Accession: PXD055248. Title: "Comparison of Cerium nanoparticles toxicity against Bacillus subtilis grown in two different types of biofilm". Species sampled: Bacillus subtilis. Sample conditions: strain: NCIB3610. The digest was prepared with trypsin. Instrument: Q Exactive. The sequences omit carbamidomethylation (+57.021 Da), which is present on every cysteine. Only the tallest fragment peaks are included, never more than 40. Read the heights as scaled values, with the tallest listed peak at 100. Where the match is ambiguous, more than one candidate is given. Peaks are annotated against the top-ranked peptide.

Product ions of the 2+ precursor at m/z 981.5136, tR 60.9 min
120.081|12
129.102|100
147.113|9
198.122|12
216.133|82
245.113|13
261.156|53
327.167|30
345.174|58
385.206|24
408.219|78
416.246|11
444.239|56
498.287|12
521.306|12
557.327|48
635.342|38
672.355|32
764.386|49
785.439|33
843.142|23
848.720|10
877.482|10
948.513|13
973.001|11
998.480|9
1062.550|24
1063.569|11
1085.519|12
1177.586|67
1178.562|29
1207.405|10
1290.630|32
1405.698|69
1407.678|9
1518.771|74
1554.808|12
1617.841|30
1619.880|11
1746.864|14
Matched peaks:
mz,ion
147.113,y(1)+
261.156,y(2)+
408.219,y(3)+
521.306,y(4)+
635.342,y(5)+
764.386,y(6)+
877.482,y(7)+
948.513,y(8)+
1062.550,y(9)+
1177.586,y(10)+
1405.698,y(12)+
1518.771,y(13)+
1617.841,y(14)+
1746.864,y(15)+
216.133,b(2)+
345.174,b(3)+
444.239,b(4)+
557.327,b(5)+
672.355,b(6)+
785.439,b(7)+
1554.808,b(14)+
129.102,y(1)-H2O+
198.122,b(2)-H2O+
327.167,b(3)-H2O+
416.246,a(4)+
973.001,precursor-NH3++
120.081,F immonium
Peptide call: SKEVLDIDNAIENIFNK (confidence 0.99)
Modifications: none | Formula: C86H140N22O30 | Calculated monoisotopic mass: 1961.0106 Da | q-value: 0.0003 | From protein: Alkaline phosphatase 3 (phoB, P19405) | Precursor neutral mass: 1961.013 Da | Order not fixed by the main ion series: S1-K2